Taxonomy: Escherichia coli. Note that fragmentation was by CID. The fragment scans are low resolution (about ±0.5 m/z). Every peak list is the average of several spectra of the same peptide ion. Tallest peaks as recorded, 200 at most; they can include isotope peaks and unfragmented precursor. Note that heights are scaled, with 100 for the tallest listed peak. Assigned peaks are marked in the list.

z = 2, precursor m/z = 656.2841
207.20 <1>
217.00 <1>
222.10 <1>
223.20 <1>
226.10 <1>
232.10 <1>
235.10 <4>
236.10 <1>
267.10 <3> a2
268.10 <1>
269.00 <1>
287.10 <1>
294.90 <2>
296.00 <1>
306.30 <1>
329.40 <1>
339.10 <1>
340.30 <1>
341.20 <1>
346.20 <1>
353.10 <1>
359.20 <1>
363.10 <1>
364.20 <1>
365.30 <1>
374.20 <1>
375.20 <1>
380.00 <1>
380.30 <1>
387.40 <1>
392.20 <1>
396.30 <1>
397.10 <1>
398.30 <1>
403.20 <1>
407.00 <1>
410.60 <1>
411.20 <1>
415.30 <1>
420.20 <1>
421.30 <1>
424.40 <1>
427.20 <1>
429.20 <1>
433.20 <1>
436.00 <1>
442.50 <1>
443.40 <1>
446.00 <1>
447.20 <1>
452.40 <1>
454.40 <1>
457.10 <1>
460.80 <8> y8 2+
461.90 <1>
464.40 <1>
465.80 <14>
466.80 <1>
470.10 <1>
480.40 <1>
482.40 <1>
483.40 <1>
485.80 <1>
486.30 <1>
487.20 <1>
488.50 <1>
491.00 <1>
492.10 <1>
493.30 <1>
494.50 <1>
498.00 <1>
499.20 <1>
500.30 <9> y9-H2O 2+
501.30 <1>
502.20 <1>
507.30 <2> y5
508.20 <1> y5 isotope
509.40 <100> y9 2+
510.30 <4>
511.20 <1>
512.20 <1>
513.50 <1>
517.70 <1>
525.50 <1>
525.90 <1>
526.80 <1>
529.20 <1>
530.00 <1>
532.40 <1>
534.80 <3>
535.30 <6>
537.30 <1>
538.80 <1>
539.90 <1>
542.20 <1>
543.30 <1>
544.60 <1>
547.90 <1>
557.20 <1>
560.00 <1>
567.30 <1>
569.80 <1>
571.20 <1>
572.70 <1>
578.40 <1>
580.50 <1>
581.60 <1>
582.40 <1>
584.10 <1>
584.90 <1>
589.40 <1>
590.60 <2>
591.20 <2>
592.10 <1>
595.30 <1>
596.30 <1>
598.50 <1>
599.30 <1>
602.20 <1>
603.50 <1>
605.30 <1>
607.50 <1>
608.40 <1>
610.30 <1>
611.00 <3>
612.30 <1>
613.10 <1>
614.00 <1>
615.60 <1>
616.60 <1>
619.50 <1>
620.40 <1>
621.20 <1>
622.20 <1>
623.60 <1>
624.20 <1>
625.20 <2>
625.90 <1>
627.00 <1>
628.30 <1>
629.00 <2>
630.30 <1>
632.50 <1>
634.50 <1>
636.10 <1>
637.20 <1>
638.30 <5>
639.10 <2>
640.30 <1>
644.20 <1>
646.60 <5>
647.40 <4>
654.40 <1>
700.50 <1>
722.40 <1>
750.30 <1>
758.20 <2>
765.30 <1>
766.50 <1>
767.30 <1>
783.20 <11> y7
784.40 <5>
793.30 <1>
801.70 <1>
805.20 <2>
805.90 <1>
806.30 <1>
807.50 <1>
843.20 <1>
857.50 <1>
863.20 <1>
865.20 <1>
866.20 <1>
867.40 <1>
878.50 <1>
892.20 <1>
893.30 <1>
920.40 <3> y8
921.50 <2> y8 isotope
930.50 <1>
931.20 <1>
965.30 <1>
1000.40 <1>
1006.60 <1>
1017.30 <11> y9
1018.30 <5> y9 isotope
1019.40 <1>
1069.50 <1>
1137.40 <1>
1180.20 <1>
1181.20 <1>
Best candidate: MYPHEFSGGMR [99%]
Modified residues: none
Intensity explained: 54%
Bond coverage: 4 of 10
Protein: Oligopeptide transport ATP-binding protein OppD (oppD, P76027)
Taxon: Escherichia coli
Order not fixed by the main ion series: M1-Y2, E5-F6, S7-R11